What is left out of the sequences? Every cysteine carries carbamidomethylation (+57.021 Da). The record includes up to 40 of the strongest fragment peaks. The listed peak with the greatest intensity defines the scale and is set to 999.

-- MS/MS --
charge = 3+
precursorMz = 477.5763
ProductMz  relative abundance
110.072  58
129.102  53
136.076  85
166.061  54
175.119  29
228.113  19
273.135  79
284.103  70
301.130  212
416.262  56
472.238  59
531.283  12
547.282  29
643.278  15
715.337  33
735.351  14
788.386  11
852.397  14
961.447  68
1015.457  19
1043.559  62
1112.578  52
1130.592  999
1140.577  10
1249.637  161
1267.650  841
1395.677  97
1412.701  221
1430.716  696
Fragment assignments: y1 +R 175.12 | y3 +LQ 416.26 | y4 +D 531.28 | y6 +QE 788.39 | y8 +VR 1043.56 | y9 +S 1130.59 | y10 +H 1267.65 | b2 +YH 301.13 | b8 1015.46 | y9-18 1112.58 | y10-18 1249.64 | a2 273.14 | p 1430.72 | immonium H 110.07 | immonium Y 136.08
Sequence: YHSVRQEDLQR
ID confidence: 0.99
Modifications: none; Molecular formula: C60H95N21O20; Monoisotopic mass: 1429.7062 Da; Precursor mass error: +0.6 ppm; Bonds covered: 7 of 10; Protein: Protrudin (ZFYVE27, Q5T4F4); Organism: Homo sapiens; Order not fixed by the main ion series: V4-R5, Q6-E7, L9-Q10

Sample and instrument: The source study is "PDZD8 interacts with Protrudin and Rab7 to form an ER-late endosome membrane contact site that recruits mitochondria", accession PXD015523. The sample material stems from Homo sapiens. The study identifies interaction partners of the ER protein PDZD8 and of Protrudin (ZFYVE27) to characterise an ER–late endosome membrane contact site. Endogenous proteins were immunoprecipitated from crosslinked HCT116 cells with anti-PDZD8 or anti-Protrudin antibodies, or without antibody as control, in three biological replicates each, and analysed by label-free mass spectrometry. The sample: strain: HCT116; material: cells; treatment: DSP crosslinking; extract: immunoprecipitation, on-bead tryptic digest. Protease for the digest: trypsin. The peptides were measured on Q Exactive Plus. Charge deconvolution was applied to those fragments whose charge was readable.